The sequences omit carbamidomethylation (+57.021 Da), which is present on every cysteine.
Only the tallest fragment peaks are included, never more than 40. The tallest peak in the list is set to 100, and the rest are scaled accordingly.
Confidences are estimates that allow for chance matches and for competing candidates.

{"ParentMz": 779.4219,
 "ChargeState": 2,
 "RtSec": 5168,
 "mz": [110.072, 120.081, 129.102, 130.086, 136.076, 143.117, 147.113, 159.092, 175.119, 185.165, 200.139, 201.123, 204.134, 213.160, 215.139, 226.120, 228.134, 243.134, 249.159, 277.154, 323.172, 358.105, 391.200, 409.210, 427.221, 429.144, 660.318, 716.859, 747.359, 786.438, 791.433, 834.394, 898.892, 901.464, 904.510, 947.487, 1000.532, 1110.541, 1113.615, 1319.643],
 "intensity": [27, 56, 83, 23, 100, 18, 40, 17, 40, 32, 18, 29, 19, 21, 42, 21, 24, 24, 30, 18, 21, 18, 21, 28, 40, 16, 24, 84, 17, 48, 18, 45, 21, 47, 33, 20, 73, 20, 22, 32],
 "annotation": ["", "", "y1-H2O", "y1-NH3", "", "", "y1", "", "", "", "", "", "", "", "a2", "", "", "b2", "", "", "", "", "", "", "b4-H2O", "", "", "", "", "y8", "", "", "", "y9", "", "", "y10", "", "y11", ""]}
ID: EITTIVDGPISGEVK
Reliability: fairly confident
PTMs: none
Calculated mass: 1556.8298 Da
Error: -0.3 ppm
Matched intensity: 33%
Measured neutral mass: 1556.829 Da

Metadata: The proteins had been digested by trypsin.